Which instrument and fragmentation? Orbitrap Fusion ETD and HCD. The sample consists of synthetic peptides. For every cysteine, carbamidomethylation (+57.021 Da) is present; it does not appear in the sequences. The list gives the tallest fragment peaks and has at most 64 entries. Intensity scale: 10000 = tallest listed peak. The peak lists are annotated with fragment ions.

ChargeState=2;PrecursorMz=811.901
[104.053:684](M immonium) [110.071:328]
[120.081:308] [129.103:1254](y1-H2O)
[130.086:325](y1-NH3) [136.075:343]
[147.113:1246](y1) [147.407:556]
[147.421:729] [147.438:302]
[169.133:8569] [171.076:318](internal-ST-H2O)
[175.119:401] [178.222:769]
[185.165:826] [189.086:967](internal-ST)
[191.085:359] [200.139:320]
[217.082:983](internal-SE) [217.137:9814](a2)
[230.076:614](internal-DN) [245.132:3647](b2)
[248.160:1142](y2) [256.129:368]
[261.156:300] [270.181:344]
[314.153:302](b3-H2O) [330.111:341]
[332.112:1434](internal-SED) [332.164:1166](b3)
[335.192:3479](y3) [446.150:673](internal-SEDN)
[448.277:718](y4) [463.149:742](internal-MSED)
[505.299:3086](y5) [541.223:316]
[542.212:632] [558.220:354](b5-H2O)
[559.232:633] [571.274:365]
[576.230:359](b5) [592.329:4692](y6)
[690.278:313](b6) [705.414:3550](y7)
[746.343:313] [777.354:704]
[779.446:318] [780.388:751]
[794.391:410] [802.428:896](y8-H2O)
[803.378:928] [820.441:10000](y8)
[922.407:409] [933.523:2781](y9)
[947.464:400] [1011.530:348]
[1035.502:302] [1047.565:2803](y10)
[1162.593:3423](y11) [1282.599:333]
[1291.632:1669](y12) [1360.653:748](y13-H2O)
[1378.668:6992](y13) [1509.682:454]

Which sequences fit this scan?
{"LMSEDNIDLSGLSTK": 0.99}